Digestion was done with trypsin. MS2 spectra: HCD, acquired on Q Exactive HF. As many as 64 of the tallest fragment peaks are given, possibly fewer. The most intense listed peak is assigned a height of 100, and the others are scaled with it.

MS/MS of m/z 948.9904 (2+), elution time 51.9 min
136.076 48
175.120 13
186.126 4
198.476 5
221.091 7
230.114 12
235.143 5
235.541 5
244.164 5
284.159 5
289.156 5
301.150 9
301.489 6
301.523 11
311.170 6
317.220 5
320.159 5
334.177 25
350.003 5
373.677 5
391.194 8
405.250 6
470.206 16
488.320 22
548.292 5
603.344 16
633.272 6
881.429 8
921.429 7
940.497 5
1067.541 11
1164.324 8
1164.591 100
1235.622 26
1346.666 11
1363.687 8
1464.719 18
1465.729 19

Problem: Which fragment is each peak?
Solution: y1 +R (175.12), y4 +LTV (488.32), y5 +D (603.34), y7 +YD (881.43), y9 +SV (1067.54), y10 +P (1164.59), y11 +A (1235.62), y12 +Q (1363.69), y13 +T (1464.72), b3 +IGY (334.18), y12-NH3 (1346.67), int. GY (221.09), int. TQ (230.11), int. PSV (284.16), int. TQA (301.15), int. GYV (320.16), imm(Y) (136.08), y13 13C (1465.73)

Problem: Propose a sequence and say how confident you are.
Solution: IGYVTQAPSVYDDLTVR (99%)

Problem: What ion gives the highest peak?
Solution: The peak at m/z 1164.591 belongs to y10, i.e. the last 10 residues (PSVYDDLTVR), charge 1+.

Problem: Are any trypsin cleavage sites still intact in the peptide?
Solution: Zero.